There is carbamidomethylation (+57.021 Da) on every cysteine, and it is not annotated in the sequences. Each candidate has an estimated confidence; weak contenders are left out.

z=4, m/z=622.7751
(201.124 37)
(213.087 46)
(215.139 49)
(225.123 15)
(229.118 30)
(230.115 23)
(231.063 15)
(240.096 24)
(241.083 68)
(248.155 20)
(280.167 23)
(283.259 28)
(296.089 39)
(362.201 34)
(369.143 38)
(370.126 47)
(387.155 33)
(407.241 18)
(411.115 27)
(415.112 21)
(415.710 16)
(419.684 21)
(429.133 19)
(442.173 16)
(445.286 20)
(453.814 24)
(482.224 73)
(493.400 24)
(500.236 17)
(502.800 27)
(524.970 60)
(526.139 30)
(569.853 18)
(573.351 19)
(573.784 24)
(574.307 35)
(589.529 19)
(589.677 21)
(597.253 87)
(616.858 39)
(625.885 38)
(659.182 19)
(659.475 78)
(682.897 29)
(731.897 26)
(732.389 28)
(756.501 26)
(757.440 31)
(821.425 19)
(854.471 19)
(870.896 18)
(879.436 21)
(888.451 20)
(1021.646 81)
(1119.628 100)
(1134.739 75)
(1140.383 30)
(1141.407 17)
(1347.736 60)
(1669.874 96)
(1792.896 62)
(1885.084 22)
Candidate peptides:
- QEEIDES[Phospho]DDDLDDK[Label:2H(4)]PS[Phospho]PIK[Label:2H(4)]K[Label:2H(4)], 99%
Modifications: phosphorylation on S7, a SILAC label on K14, phosphorylation on S16, a SILAC label on K19 and a SILAC label on K20
Chemical formula: C96H144[2H]12N24O48P2
Intensity explained: 54%
Bond coverage: 11 of 19
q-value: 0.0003
Protein match: Arf-GAP with SH3 domain, ANK repeat and PH domain-containing protein 1 (ASAP1, Q9ULH1)
Location: 711-730
Taxon: Homo sapiens
Neutral mass: 2487.071 Da
Order not shown by the fragments: Q1-E3, D5-D8, P15-S16, P17-I18
Annotated peaks:
* 283.259 = y2+
* 493.400 = y4+
* 757.440 = y6+
* 445.286 = y7++
* 502.800 = y8++
* 1119.628 = y9+
* 616.858 = y10++
* 1347.736 = y11+
* 731.897 = y12++
* 387.155 = b3+
* 500.236 = b4+
* 659.475 = y6-H3PO4+
* 453.814 = y8-H3PO4++
* 1021.646 = y9-H3PO4+
* 1134.739 = y10-H3PO4+
* 682.897 = y12-H3PO4++
* 240.096 = b2-H2O+
* 241.083 = b2-NH3+
* 369.143 = b3-H2O+
* 370.126 = b3-NH3+
* 482.224 = b4-H2O+
* 597.253 = b5-H2O+
* 230.115 = a2+
* 201.124 = ID-CO internal
* 229.118 = ID internal
* 231.063 = DD internal
* 248.155 = DK[Label:2H(4)] internal

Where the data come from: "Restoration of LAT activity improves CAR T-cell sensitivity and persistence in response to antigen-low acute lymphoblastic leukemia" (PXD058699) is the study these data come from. Derived from Homo sapiens. Proteins were proteolysed with trypsin. The data come from Q Exactive HF-X. The software merged each recognised isotope cluster into one peak at charge 1.